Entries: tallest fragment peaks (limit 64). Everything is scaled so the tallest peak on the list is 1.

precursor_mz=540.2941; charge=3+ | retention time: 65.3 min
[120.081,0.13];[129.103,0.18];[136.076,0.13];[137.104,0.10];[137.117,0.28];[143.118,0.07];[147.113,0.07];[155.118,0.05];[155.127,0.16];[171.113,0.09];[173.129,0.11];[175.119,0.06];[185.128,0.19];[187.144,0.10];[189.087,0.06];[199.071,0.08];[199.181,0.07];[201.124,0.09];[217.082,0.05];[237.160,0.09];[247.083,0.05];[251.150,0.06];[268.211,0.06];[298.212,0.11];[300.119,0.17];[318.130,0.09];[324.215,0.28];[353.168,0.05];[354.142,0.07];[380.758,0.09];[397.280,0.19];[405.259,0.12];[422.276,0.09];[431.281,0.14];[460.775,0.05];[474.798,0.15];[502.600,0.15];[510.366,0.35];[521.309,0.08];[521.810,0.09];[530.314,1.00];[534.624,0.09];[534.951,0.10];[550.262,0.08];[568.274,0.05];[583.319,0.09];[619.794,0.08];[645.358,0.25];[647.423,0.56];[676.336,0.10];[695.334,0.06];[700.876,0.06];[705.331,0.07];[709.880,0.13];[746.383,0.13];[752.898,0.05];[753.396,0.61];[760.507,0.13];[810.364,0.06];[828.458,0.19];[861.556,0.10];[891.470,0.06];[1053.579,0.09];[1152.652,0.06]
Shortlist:
- ISEHVDEYK[Label:13C(6)15N(2)]EILK[Label:13C(6)15N(2)]	near certain, 99%
PTMs: a heavy SILAC label on K9 and a heavy SILAC label on K13; Chemical formula: C60[13C]12H115N13[15N]4O24; Monoisotopic mass: 1617.8585 Da; Share of listed intensity explained: 31%; Protein match: Apoptosis inhibitor 5 homolog (cass, Q9V431); Position in protein: 21-33; Protein's organism: Drosophila melanogaster; Neutral mass: 1617.860 Da
Fragment annotation:
136.076: imm. Y
137.117: y1-H2O
155.127: y1
173.129: a2
201.124: b2
268.211: y2
354.142: internal-SEH
405.259: y6(2+)
460.775: y7-H2O(2+)
502.600: y12(3+)
534.624: p-NH3(3+)
619.794: b10(2+)
645.358: y10(2+)
676.336: b11(2+)
700.876: y11-H2O(2+)
709.880: y11(2+)
753.396: y12(2+)
810.364: b7
1053.579: y8
1152.652: y9

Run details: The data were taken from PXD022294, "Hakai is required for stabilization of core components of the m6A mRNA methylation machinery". The biological source of the sample is Drosophila melanogaster. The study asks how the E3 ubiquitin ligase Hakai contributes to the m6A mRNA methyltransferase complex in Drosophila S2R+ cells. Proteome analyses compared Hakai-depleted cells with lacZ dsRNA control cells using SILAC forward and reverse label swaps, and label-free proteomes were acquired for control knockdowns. Conditions of this sample: strain: S2R+; material: cells; silac mix: Hakai knockdown (heavy) vs lacZ control knockdown (light), forward. Digestion protease: trypsin. Spectra from Q Exactive Plus, fragmentation method HCD.